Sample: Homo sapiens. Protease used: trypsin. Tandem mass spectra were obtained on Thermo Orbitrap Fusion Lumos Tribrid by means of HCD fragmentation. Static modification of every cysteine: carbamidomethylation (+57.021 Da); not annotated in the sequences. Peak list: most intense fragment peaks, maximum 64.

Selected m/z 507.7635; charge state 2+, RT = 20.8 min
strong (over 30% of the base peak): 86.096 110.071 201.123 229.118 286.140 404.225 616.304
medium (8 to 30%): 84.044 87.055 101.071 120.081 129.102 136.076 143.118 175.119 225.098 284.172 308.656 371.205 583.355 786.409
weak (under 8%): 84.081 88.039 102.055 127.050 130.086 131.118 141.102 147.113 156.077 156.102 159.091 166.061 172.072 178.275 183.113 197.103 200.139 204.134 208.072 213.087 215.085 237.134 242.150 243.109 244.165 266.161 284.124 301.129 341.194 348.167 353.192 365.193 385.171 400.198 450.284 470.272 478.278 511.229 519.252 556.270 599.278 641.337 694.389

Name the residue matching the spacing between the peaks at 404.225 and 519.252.
A residue mass of 115.027, that of aspartate (D), matches the observed gap of 115.027.

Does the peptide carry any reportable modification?
Negative.

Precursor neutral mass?
1013.512 Da, from (m/z − 1.00728) × 2.

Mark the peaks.
mz,ion
86.096,imm. L/I
88.039,a1+
175.119,y1+
201.123,a2+
213.087,int(PD)
229.118,b2+
284.124,int(PDA)
286.140,b3+
308.656,y6++
385.171,int(PDAT)
404.225,y4+
519.252,y5+
599.278,y6-NH3+
616.304,y6+
786.409,y8+

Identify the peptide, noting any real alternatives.
1. DIGIPDATGR (0.99)

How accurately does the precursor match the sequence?
The mass error is -1.7 ppm, as the calculated m/z is 507.7644.

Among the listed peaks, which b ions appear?
b2 and b3.